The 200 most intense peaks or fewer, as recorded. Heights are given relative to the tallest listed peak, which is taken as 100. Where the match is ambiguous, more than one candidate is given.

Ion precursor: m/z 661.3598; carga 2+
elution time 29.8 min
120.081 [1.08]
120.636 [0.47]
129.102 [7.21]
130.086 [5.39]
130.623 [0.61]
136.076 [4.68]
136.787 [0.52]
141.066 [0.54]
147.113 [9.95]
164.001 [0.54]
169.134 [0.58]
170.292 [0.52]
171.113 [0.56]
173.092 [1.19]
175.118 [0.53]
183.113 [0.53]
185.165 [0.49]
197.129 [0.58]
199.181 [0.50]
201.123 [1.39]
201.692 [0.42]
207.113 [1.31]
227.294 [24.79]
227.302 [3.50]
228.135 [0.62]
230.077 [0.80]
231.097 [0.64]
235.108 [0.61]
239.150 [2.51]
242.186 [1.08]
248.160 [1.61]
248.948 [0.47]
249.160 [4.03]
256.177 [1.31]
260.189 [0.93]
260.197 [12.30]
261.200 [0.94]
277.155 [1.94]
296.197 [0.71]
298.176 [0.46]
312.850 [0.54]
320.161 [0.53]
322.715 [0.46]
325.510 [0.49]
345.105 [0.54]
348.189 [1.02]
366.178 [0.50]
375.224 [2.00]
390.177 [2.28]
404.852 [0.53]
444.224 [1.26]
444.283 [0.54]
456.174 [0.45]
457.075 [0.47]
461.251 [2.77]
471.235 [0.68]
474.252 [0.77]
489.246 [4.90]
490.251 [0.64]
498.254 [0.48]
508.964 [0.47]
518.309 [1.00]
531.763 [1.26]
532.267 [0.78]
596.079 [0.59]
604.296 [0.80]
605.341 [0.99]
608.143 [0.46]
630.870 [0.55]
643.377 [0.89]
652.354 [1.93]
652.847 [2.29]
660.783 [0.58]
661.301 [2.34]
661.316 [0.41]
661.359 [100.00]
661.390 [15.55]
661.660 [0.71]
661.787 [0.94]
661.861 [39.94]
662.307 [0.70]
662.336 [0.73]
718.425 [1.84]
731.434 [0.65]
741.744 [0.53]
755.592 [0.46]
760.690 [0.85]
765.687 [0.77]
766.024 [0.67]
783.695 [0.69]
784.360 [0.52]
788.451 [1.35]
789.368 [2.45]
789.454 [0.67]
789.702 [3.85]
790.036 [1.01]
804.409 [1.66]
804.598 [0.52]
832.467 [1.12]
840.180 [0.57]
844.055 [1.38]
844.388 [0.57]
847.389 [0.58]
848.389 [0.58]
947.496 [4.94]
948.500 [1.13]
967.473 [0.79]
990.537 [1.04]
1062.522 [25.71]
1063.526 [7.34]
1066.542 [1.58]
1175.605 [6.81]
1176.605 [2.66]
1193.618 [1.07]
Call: VRVYSLNDDLK (secure)
Molecular formula: C58H96N16O19
Monoisotopic mass: 1320.7038 Da
Precursor error: +1.0 ppm
Intensity explained: 58%
Bonds covered: 9 of 10
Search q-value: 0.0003
Organism: Homo sapiens
Order not fixed by the main ion series: V1-R2
What each peak is: y1 +K at 147.113; y2 +L at 260.197; y3 +D at 375.224; y5 +ND at 604.296; y7 +SL at 804.409; y8 +Y at 967.473; y9 +V at 1066.542; b2 +VR at 256.177; b4 +VY at 518.309; b5 +S at 605.341; b6 +L at 718.425; b7 +N at 832.467; b8 +D at 947.496; b8^2+ at 474.252; b9 +D at 1062.522; b9^2+ at 531.763; b10 +L at 1175.605; y1-H2O at 129.102; y1-NH3 at 130.086; y2-H2O at 242.186; b2-NH3 at 239.150; precursor-H2O^2+ at 652.354; precursor-NH3^2+ at 652.847; precursor^2+ at 661.359; internal SL-H2O at 183.113; internal SL at 201.123; internal LN at 228.135; internal ND at 230.077; internal NDD at 345.105; immonium Y at 136.076; y2 13C at 261.200; b9^2+ 13C at 532.267; b8 13C at 948.500; b9 13C at 1063.526; b10 13C at 1176.605

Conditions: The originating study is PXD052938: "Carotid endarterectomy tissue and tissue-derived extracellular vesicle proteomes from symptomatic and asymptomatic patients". The sample material stems from Homo sapiens. Enzymatic digestion was performed using trypsin. Instrument: Orbitrap Exploris 480; fragmentation: HCD.